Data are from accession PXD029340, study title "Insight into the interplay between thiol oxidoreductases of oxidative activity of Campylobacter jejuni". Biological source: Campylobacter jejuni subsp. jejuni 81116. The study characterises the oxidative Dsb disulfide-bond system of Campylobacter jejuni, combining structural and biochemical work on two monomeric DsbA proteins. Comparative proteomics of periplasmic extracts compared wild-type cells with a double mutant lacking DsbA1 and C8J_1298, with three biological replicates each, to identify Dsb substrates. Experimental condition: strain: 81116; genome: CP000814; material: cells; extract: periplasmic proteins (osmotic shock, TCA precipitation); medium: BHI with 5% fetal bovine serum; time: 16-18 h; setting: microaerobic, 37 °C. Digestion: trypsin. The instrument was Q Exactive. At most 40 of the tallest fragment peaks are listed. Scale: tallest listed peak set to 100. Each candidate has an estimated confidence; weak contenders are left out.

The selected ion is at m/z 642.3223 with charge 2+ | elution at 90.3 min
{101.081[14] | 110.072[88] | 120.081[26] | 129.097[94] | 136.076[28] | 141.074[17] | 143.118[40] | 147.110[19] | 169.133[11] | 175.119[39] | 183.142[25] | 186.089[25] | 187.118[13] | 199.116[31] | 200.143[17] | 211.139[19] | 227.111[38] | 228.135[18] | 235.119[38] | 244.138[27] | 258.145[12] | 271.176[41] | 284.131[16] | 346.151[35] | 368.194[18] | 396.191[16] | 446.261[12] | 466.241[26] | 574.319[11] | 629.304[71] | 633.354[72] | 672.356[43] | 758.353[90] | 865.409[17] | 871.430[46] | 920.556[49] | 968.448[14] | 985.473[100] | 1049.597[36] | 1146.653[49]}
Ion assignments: 175.119 (y1+); 466.241 (y4+); 629.304 (y5+); 758.353 (y6+); 871.430 (y7+); 985.473 (y8+); 186.089 (b3+); 968.448 (y8-NH3+); 396.191 (b5-NH3+); 228.135 (int. GGI); 120.081 (imm(F)); 136.076 (imm(Y))
Shortlist:
  AGGINLEYGSFR - very high, 99%
Modifications: none; Precursor mass error: -0.4 ppm; Intensity explained: 36%; Bonds covered: 7 of 11; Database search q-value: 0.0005; Measured neutral mass: 1282.630 Da